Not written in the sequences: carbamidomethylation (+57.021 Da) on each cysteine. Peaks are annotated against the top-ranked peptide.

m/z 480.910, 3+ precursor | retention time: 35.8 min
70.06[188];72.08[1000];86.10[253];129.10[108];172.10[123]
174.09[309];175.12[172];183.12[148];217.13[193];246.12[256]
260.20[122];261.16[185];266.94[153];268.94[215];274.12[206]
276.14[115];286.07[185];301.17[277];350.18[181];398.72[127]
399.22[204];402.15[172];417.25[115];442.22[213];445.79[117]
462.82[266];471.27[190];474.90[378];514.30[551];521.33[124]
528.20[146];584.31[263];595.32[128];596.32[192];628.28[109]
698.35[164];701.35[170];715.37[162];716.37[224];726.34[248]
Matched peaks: 175.12 = y1 | 417.25 = y3 | 514.30 = y4 | 301.17 = y5++ | 715.37 = y6 | 528.20 = b5 | 726.34 = b7 | 584.31 = y5-NH3 | 698.35 = y6-NH3 | 398.72 = y7-H2O++ | 474.90 = p-H2O+++ | 70.06 = imm. P | 72.08 = imm. V | 86.10 = imm. L/I
Sequences that fit:
1. MMHAGVVNSPIER (0.99)
Backbone bonds with an ion: 6 of 12; Protein: Transcription initiation factor IIA large subunit (L484_025302, W9S509); Measured neutral mass: 1439.708 Da

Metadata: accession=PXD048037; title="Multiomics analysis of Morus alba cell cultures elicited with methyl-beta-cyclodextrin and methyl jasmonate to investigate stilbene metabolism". Sample from Morus alba. Sample conditions: material: suspension culture cells; extract: total protein, phenol extraction, tryptic digest. The protease used was trypsin. The instrument was 6550 iFunnel Q-TOF LC/MS, and the fragmentation method was CID.